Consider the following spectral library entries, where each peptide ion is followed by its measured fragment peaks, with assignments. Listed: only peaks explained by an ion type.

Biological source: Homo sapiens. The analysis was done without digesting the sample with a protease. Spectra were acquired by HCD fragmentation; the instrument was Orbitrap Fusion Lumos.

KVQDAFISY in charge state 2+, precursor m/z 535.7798
120.081;23 immonium F
136.076;52 immonium Y
182.081;100 y1
251.103;10 y2-H2O
269.113;82 y2
315.130;5 QDA internal
334.140;4 DAF internal
382.201;3 y3
445.242;4 b8++
447.225;5 DAFI internal
462.197;10 QDAF internal
471.256;4 b4
542.294;6 b5
671.348;4 b6-H2O
672.334;4 b6-NH3
689.362;34 b6
774.451;7 a7
802.445;29 b7
871.471;5 b8-H2O
889.474;9 b8
Assignment confidence: 0.99

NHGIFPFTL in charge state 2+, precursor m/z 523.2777
120.081;27 immonium F
132.102;22 y1
215.139;9 y2-H2O
217.133;10 FP-CO internal
233.149;45 y2
235.083;7 b2-NH3
245.128;10 FP internal
249.124;4 FT internal
252.109;26 b2
309.131;17 b3
333.671;24 b6++
346.177;7 PFT internal
362.206;7 y3-H2O
394.220;6 a4
405.187;5 b4-NH3
422.214;34 b4
457.729;7 b8++
459.259;18 y4-H2O
477.271;7 y4
514.271;5 precursor-H2O++
541.288;11 a5
552.260;7 b5-NH3
569.283;100 b5
666.337;7 b6
785.409;9 a7
813.405;33 b7
896.440;6 b8-H2O
897.446;6 b8-H2O M+1
914.459;5 b8
Assignment confidence: 0.99